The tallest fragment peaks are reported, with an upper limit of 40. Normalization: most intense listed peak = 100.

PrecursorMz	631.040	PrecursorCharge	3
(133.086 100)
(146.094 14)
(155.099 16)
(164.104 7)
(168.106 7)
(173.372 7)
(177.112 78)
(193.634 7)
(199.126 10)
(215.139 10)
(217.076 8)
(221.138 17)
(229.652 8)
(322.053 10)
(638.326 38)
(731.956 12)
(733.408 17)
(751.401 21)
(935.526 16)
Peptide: ITLFLAPSIALLSQTFR (prob. 0.90)
Calculated mass: 1890.0979 Da
Intensity explained: 25%
Assignments: 638.326 (y5+), 751.401 (y6+), 733.408 (y6-H2O+), 935.526 (y8+), 215.139 (b2+)

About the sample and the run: Recorded for this sample: organism: Helicobacter pylori. Digestion was done with trypsin.